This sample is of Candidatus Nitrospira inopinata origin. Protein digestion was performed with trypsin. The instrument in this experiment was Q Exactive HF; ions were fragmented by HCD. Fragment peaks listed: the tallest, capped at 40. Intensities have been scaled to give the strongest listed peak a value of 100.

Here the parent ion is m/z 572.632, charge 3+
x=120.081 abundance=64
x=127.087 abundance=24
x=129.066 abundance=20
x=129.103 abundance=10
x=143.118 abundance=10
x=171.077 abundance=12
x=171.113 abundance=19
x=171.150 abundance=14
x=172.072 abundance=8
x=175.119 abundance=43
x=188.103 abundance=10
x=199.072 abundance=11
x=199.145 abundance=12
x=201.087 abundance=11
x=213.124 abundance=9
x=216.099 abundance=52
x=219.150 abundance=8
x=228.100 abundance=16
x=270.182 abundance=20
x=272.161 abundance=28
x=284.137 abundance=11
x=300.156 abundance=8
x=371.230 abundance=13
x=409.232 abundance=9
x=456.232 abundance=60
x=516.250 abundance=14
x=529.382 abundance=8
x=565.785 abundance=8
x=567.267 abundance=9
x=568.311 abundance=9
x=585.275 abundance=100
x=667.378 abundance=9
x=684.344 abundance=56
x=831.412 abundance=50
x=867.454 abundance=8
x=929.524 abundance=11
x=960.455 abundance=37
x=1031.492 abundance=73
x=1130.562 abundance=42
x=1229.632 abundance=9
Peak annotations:
| m/z | ion |
|---|---|
| 120.08 | imm. F |
| 143.12 | GL-CO internal |
| 171.11 | GL internal |
| 171.15 | VV-CO internal |
| 175.12 | y1 |
| 188.10 | a2 |
| 199.07 | b2-NH3 |
| 199.15 | VV internal |
| 201.09 | AE internal |
| 216.10 | b2 |
| 270.18 | GLV internal |
| 272.16 | TGL internal |
| 284.14 | y5-H2O++ |
| 300.16 | VAE internal |
| 371.23 | TGLV internal |
| 456.23 | y4 |
| 516.25 | y9++ |
| 565.79 | y10++ |
| 567.27 | y5-H2O |
| 568.31 | b6-H2O |
| 585.28 | y5 |
| 667.38 | b7-H2O |
| 684.34 | y6 |
| 831.41 | y7 |
| 867.45 | b9-H2O |
| 960.46 | y8 |
| 1031.49 | y9 |
| 1130.56 | y10 |
| 1229.63 | y11 |
Leading candidate: TNTGLVVAEFVEGSHR
Chance of being right: 99%
Elemental formula: C74H118N22O25
Monoisotopic mass: 1714.8638 Da
Intensity explained: 86%
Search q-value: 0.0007
Precursor neutral mass: 1714.874 Da
Order not shown by the fragments: T1-N2, T3-L5, G13-H15